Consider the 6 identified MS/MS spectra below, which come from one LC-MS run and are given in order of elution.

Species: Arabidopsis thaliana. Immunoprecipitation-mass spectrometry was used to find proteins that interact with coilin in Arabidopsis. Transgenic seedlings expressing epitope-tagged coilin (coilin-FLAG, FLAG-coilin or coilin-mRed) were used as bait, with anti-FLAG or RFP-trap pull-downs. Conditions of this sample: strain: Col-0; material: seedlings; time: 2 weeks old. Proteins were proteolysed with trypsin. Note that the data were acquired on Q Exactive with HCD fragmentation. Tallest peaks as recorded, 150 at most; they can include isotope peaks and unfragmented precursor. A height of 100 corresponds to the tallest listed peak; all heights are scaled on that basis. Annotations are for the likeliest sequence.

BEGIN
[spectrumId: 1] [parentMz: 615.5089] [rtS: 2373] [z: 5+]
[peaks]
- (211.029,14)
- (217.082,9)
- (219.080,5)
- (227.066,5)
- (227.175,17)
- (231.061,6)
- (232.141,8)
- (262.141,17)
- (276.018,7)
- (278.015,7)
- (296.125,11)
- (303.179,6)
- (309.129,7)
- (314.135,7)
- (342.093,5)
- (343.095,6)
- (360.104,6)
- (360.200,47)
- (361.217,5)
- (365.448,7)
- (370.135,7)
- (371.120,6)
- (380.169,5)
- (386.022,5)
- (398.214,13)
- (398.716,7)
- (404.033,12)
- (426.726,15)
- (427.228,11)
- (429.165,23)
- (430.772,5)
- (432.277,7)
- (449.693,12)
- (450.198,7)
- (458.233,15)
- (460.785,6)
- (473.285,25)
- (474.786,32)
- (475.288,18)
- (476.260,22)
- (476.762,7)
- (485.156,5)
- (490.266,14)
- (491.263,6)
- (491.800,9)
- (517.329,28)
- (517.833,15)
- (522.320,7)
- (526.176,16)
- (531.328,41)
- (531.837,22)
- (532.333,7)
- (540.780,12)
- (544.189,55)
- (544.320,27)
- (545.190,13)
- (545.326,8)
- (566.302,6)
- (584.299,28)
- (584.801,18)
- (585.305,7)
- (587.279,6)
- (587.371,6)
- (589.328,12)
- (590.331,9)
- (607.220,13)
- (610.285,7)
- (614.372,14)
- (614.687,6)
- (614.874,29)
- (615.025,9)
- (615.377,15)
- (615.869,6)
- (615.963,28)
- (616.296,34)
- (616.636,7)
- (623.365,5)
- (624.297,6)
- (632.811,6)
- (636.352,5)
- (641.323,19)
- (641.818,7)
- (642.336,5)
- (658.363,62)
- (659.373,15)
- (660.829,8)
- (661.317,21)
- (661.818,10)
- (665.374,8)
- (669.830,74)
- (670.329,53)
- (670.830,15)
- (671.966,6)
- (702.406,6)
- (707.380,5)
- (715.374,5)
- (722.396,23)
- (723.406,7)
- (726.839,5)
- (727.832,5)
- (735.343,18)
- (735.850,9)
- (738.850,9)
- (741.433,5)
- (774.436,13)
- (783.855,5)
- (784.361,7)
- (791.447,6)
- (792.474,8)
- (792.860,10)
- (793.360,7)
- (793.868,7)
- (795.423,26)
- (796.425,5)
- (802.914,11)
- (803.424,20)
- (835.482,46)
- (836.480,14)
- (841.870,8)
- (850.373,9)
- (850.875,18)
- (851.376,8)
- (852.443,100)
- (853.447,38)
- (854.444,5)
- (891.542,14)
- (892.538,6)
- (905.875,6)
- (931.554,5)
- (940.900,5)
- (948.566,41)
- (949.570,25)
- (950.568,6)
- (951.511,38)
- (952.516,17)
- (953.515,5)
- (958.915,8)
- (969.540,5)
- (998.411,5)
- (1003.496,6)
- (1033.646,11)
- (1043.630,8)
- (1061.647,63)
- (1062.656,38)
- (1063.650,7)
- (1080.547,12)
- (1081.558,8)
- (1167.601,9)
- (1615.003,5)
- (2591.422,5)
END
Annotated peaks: 232.141 y2 +GR, 303.179 y3 +A, 360.200 y4 +G, 473.285 y5 +L, 544.320 y6 +A, 658.363 y7 +N, 795.423 y8 +H, 398.214 y8(2+), 852.443 y9 +G, 426.726 y9(2+), 951.511 y10 +V, 476.260 y10(2+), 1080.547 y11 +E, 540.780 y11(2+), 1167.601 y12 +S, 584.299 y12(2+), 641.323 y13(2+) +N, 669.830 y14(2+) +G, 735.343 y15(2+) +M, 792.860 y16(2+) +D, 850.373 y17(2+) +D, 227.175 b2 +LI, 361.217 b7(2+), 792.474 b8 +A, 891.542 b9 +V, 948.566 b10 +G, 474.786 b10(2+), 1061.647 b11 +L, 531.328 b11(2+), 623.365 b13(2+) +PS, 802.914 b16(2+) +EDD, 632.811 y13-NH3(2+), 660.829 y14-H2O(2+), 661.317 y14-NH3(2+), 726.839 y15-NH3(2+), 783.855 y16-H2O(2+), 784.361 y16-NH3(2+), 841.870 y17-NH3(2+), 1043.630 b11-H2O, 522.320 b11-H2O(2+), 1033.646 a11, 217.082 internal SE, 231.061 internal DD, 296.125 internal PSE-H2O, 309.129 internal GHN, 314.135 internal PSE, 342.093 internal EDD-H2O, 360.104 internal EDD, 380.169 internal GHNA, 429.165 internal PSED, 544.189 internal PSEDD, 398.716 y8(2+) isotope, 427.228 y9(2+) isotope, 475.288 b10(2+) isotope, 476.762 y10(2+) isotope, 545.190 internal PSEDD isotope, 545.326 y6 isotope, 584.801 y12(2+) isotope, 585.305 y12(2+) 2nd isotope, 661.818 y14-NH3(2+) isotope, 670.329 y14(2+) isotope, 670.830 y14(2+) 2nd isotope, 735.850 y15(2+) isotope, 793.360 y16(2+) isotope, 793.868 y16(2+) 2nd isotope, 796.425 y8 isotope, 850.875 y17(2+) isotope, 851.376 y17(2+) 2nd isotope, 853.447 y9 isotope, 854.444 y9 2nd isotope, 892.538 b9 isotope, 949.570 b10 isotope, 950.568 b10 2nd isotope, 952.516 y10 isotope, 953.515 y10 2nd isotope, 1062.656 b11 isotope, 1063.650 b11 2nd isotope, 1081.558 y11 isotope
Peptide: LIKAHGTAVGLPSEDDMGNSEVGHNALGAGR
Est. probability: 99%
Backbone bonds with an ion: 23 of 30

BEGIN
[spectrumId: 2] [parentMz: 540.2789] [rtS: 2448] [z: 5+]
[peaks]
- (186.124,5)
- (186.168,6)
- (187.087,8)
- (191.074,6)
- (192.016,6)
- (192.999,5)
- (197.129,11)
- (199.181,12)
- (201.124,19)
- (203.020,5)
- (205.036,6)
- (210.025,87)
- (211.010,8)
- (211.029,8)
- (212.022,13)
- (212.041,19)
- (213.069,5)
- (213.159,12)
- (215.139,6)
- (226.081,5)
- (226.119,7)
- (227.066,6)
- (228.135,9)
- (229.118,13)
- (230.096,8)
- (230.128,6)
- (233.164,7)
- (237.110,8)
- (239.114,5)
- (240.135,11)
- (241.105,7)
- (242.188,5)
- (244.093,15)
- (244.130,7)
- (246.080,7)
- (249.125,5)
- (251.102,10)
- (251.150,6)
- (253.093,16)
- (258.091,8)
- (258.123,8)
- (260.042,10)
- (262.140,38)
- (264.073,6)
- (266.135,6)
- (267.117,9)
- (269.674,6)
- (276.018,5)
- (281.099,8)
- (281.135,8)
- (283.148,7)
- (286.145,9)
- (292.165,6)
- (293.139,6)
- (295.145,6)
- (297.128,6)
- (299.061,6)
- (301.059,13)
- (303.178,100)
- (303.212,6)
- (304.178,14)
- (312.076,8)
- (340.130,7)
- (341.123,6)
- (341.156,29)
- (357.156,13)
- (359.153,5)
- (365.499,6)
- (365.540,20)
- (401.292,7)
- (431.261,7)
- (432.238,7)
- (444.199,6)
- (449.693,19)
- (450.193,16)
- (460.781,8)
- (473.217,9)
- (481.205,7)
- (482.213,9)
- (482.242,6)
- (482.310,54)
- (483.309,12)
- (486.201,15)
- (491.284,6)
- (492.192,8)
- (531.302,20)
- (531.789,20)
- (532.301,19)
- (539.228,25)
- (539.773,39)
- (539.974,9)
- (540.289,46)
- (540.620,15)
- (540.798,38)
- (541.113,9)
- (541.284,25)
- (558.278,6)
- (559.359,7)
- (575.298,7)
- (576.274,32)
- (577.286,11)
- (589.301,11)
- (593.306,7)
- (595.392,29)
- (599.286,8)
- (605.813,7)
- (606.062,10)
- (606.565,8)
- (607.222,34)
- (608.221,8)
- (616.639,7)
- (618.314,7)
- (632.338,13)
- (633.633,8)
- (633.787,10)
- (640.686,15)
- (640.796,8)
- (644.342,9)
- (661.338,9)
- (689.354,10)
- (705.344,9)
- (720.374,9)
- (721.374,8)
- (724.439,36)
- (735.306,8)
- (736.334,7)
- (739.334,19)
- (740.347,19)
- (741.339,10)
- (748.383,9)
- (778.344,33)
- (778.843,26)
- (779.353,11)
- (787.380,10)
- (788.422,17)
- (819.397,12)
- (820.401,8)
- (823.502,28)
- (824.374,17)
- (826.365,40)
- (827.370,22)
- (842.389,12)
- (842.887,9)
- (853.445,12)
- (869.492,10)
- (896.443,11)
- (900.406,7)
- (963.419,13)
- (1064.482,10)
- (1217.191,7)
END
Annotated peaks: 303.178 y2 +QR, 576.274 y5 +TGD, 739.334 y6 +Y, 826.365 y7 +S, 963.419 y8 +H, 482.213 y8(2+), 1064.482 y9 +T, 633.787 y11(2+) +TT, 778.344 y14(2+) +GTM, 842.389 y15(2+) +K, 705.344 y19(3+), 213.159 b2 +VL, 788.422 b7, 286.145 y2-NH3, 473.217 y8-H2O(2+), 431.261 internal FGII, 304.178 y2 isotope, 778.843 y14(2+) isotope, 827.370 y7 isotope, 842.887 y15(2+) isotope
Peptide: VLDQKFGIIKGTMTTTHSYTGDQR
Est. probability: 99%
Backbone bonds with an ion: 12 of 23

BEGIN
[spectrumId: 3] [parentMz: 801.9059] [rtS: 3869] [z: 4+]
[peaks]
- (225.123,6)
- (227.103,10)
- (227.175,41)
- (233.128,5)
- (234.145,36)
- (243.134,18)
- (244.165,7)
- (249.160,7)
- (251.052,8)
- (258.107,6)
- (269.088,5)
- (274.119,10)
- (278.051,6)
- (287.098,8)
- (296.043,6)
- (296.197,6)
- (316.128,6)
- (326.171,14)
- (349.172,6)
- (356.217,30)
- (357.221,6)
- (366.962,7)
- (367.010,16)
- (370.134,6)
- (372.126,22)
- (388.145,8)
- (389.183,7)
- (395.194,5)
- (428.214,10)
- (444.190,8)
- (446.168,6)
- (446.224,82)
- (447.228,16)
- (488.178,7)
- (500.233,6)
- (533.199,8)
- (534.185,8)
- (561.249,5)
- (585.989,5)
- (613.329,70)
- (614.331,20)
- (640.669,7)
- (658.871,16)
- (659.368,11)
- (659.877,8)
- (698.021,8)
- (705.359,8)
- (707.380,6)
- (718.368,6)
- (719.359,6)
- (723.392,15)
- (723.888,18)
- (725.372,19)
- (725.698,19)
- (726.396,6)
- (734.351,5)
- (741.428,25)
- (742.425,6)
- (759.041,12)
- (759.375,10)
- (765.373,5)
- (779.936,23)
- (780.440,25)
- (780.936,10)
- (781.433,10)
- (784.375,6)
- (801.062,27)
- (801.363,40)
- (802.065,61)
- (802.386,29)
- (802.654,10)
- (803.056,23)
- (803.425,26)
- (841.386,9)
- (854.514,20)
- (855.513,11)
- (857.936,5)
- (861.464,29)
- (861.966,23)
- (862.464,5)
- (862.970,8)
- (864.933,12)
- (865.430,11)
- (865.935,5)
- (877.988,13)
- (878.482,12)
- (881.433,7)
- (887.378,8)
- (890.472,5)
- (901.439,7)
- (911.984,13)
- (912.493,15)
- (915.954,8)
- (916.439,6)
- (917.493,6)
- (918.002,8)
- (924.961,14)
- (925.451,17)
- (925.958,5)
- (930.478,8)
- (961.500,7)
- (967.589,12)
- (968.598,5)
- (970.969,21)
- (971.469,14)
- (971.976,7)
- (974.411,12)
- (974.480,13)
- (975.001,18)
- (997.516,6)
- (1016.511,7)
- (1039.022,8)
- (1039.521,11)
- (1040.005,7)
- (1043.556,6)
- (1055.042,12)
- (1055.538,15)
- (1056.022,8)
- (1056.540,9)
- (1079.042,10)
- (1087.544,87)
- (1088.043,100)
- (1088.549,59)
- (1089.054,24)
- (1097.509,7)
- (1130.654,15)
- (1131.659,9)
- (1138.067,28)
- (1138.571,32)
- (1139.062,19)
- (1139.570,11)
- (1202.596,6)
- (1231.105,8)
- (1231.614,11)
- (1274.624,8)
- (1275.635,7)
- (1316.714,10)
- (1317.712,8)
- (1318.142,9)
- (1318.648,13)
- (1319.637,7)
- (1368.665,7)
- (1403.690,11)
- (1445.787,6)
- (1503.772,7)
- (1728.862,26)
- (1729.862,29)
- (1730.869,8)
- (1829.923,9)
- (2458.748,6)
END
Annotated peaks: 234.145 y2 +SK, 349.172 y3 +D, 446.224 y4 +P, 561.249 y5 +D, 887.378 y7 +YY, 444.190 y7(2+), 974.411 y8 +S, 881.433 y15(2+), 924.961 y16(2+) +S, 974.480 y17(2+) +V, 1039.022 y18(2+) +E, 1087.544 y19(2+) +P, 725.372 y19(3+), 1138.067 y20(2+) +T, 759.041 y20(3+), 1231.105 y21(2+) +W, 1274.624 y22(2+) +S, 1318.142 y23(2+) +S, 1368.665 y24(2+) +T, 227.175 b2 +LI, 356.217 b3 +E, 428.214 y4-H2O, 915.954 y16-H2O(2+), 916.439 y16-NH3(2+), 1079.042 y19-NH3(2+), 726.396 b7-H2O, 326.171 internal PEV, 500.233 internal PEVSS, 357.221 b3 isotope, 447.228 y4 isotope, 759.375 y20(3+) isotope, 1039.521 y18(2+) isotope, 1088.043 y19(2+) isotope, 1088.549 y19(2+) 2nd isotope, 1089.054 y19(2+) 3rd isotope, 1138.571 y20(2+) isotope, 1231.614 y21(2+) isotope, 1318.648 y23(2+) isotope
Peptide: LIELTSSWTPEVSSFRVGKISYYDPDSK
Est. probability: 99%
Backbone bonds with an ion: 18 of 27

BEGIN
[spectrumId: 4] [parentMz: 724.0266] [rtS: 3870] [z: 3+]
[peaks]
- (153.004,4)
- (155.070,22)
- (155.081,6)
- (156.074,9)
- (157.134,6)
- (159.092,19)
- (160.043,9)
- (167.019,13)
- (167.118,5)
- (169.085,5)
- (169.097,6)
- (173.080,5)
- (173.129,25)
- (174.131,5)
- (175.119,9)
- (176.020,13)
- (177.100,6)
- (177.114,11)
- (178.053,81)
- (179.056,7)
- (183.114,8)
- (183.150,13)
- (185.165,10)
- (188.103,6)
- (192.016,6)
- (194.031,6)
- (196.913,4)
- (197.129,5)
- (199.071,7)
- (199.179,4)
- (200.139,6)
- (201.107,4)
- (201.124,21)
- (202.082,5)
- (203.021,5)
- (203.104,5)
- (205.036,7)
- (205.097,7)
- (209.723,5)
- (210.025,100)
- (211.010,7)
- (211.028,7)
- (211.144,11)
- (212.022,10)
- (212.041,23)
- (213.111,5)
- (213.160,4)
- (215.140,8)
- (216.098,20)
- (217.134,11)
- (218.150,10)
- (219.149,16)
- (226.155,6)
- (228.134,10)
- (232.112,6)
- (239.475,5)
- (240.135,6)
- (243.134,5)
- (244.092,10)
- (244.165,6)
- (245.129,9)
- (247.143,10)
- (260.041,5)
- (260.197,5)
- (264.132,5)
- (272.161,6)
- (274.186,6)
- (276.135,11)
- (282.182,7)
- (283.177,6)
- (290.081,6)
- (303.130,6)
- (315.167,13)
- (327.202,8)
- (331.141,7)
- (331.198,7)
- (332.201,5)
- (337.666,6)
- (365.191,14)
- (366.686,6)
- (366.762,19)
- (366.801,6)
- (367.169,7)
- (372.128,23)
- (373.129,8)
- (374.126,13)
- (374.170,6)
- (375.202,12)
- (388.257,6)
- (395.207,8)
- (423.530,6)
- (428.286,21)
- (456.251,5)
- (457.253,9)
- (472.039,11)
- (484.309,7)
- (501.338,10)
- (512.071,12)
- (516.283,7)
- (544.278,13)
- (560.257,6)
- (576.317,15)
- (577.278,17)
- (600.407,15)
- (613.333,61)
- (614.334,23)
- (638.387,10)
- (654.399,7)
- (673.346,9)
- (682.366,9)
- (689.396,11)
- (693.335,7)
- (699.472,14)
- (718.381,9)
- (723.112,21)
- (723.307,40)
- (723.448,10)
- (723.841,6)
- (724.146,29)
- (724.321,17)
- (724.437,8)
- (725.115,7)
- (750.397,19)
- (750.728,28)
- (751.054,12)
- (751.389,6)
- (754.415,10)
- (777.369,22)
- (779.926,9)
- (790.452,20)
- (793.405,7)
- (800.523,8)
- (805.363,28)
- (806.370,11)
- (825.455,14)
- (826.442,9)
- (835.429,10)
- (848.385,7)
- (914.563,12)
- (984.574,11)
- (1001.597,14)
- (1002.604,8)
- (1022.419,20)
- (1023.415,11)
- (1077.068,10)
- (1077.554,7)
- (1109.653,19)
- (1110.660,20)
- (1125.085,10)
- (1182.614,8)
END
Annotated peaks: 260.197 y2 +LK, 501.338 y4 +QI, 600.407 y5 +V, 699.472 y6 +V, 800.523 y7 +T, 914.563 y8 +N, 1001.597 y9 +S, 577.278 b5, 337.666 b6(2+) +P, 805.363 b7 +M, 1022.419 b9 +C[Carbamidomethyl]G, 484.309 y4-NH3, 984.574 y9-NH3, 777.369 a7, 806.370 b7 isotope, 1002.604 y9 isotope, 1023.415 b9 isotope
Peptide: GTRDFPMC[Carbamidomethyl]GFSNTVVQILK
Est. probability: 90%
Backbone bonds with an ion: 11 of 18

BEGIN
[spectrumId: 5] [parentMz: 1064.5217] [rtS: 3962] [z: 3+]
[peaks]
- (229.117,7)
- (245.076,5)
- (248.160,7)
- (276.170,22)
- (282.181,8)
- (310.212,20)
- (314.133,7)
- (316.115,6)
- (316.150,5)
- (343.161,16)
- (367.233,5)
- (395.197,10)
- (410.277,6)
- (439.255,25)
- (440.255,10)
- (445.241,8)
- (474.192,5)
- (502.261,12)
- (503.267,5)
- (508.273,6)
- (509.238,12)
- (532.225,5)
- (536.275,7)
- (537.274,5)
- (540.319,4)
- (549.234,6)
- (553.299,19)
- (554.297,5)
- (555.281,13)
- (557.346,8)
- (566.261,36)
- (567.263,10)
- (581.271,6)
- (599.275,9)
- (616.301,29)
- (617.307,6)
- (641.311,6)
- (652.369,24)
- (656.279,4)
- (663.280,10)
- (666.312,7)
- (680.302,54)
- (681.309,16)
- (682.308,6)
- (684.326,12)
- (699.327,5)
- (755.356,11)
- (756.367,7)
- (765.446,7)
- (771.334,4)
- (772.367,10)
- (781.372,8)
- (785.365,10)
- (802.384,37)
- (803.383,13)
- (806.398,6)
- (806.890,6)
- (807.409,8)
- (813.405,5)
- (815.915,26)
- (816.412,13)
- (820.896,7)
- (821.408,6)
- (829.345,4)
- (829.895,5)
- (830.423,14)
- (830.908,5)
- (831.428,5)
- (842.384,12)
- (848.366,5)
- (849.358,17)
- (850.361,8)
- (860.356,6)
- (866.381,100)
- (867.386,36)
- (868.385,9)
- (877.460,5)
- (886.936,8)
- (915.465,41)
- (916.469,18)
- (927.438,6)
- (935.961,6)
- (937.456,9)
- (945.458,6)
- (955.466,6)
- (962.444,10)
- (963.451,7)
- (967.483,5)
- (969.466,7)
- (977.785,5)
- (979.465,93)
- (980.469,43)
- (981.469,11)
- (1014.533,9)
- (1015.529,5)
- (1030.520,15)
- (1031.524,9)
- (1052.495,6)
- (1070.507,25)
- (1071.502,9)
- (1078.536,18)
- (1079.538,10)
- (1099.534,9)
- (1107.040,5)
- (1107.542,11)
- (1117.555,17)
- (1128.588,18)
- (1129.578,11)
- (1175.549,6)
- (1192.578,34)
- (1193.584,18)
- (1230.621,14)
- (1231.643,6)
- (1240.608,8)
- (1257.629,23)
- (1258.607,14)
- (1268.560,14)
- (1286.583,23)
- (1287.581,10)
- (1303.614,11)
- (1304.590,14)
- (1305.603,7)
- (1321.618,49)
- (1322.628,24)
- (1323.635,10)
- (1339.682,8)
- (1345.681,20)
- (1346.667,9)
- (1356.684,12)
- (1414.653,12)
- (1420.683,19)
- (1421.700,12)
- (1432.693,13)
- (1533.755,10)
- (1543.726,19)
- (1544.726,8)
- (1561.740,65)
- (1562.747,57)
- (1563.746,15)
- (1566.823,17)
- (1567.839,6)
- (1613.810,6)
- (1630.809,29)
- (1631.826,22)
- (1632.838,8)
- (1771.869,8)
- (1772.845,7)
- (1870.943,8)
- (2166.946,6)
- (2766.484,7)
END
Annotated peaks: 248.160 y2 +TK, 395.197 y3 +M[Oxidation], 509.238 y4 +N, 566.261 y5 +G, 680.302 y6 +N, 866.381 y7 +W, 979.465 y8 +L, 1078.536 y9 +V, 1192.578 y10 +N, 1321.618 y11 +E, 1420.683 y12 +V, 1533.755 y13 +L, 1630.809 y14 +P, 815.915 y14(2+), 276.170 b2 +FK, 557.346 b5 +PLA, 1030.520 b10, 1117.555 b11 +S, 1230.621 b12 +L, 1432.693 b14 +DS, 1561.740 b15 +E, 781.372 b15(2+), 829.895 b16(2+) +P, 1771.869 b17 +L, 1870.943 b18 +V, 1107.040 b21(2+) +ENV, 445.241 y4-CH4SO, 502.261 y5-CH4SO, 549.234 y5-NH3, 616.301 y6-CH4SO, 663.280 y6-NH3, 802.384 y7-CH4SO, 848.366 y7-H2O, 849.358 y7-NH3, 915.465 y8-CH4SO, 962.444 y8-NH3, 1014.533 y9-CH4SO, 1175.549 y10-NH3, 1303.614 y11-H2O, 1304.590 y11-NH3, 1356.684 y12-CH4SO, 1566.823 y14-CH4SO, 1613.810 y14-NH3, 807.409 y14-NH3(2+), 540.319 b5-NH3, 813.405 b8-NH3, 1099.534 b11-H2O, 1543.726 b15-H2O, 772.367 b15-H2O(2+), 820.896 b16-H2O(2+), 229.117 internal LD, 245.076 internal DE, 282.181 internal PLA, 310.212 internal PLV, 314.133 internal SEP, 316.115 internal DEA, 316.150 internal SLD, 343.161 internal VEN, 410.277 internal KPLA, 439.255 internal EPLV, 553.299 internal PLVEN, 652.369 internal PLVENV, 440.255 internal EPLV isotope, 503.267 y5-CH4SO isotope, 554.297 internal PLVEN isotope, 567.263 y5 isotope, 617.307 y6-CH4SO isotope, 681.309 y6 isotope, 682.308 y6 2nd isotope, 803.383 y7-CH4SO isotope, 816.412 y14(2+) isotope, 850.361 y7-NH3 isotope, 867.386 y7 isotope, 868.385 y7 2nd isotope, 916.469 y8-CH4SO isotope, 963.451 y8-NH3 isotope, 980.469 y8 isotope, 981.469 y8 2nd isotope, 1015.529 y9-CH4SO isotope, 1031.524 b10 isotope, 1079.538 y9 isotope, 1107.542 b21(2+) isotope, 1193.584 y10 isotope, 1305.603 y11-NH3 isotope, 1322.628 y11 isotope, 1323.635 y11 2nd isotope, 1544.726 b15-H2O isotope, 1562.747 b15 isotope, 1563.746 b15 2nd isotope, 1567.839 y14-CH4SO isotope, 1631.826 y14 isotope, 1632.838 y14 2nd isotope
Peptide: FKPLAGTDEASLDSEPLVENVLWNGNM[Oxidation]TK
Est. probability: 99%
Backbone bonds with an ion: 19 of 28

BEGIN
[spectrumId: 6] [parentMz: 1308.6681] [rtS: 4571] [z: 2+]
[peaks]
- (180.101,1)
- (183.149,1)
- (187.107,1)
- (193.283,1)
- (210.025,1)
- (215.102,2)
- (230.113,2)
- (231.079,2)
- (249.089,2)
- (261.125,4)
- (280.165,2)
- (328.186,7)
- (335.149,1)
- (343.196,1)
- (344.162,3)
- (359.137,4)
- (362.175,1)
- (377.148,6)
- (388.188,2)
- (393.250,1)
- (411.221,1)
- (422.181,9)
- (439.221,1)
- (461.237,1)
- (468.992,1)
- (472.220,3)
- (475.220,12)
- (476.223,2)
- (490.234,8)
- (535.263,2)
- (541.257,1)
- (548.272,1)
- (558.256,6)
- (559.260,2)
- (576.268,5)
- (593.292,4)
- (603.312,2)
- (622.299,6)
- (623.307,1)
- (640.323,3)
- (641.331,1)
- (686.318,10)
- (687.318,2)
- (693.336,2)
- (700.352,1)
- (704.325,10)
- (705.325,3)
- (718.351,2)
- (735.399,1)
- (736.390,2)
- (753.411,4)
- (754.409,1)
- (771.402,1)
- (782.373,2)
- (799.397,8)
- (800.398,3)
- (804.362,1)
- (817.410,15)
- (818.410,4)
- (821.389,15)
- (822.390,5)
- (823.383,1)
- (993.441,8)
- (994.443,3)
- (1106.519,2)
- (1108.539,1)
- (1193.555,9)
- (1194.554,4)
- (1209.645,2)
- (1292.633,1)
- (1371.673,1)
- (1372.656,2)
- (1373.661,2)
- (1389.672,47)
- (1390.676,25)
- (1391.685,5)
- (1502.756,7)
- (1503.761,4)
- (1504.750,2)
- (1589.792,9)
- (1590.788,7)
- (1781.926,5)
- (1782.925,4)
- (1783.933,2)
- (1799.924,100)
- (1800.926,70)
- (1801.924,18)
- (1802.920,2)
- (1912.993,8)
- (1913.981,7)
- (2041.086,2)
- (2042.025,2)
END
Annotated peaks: 335.149 y2 +C[Carbamidomethyl]R, 422.181 y3 +S, 535.263 y4 +I, 622.299 y5 +S, 693.336 y6 +A, 821.389 y7 +Q, 993.441 y9 +GD, 1106.519 y10 +L, 1193.555 y11 +S, 1292.633 y12 +V, 1389.672 y13 +P, 1502.756 y14 +L, 1589.792 y15 +S, 1799.924 y17 +PL, 804.362 y7-NH3, 1371.673 y13-H2O, 1372.656 y13-NH3, 1781.926 y17-H2O, 328.186 a3, 187.107 internal VS, 230.113 internal TQ, 623.307 y5 isotope, 822.390 y7 isotope, 994.443 y9 isotope, 1194.554 y11 isotope, 1373.661 y13-NH3 isotope, 1390.676 y13 isotope, 1391.685 y13 2nd isotope, 1503.761 y14 isotope, 1590.788 y15 isotope, 1782.925 y17-H2O isotope, 1783.933 y17-H2O 2nd isotope, 1800.926 y17 isotope, 1801.924 y17 2nd isotope, 1802.920 y17 3rd isotope
Peptide: [Acetyl]-DVVMTQTPLSLPVSLGDQASISC[Carbamidomethyl]R
Est. probability: 90%
Backbone bonds with an ion: 14 of 23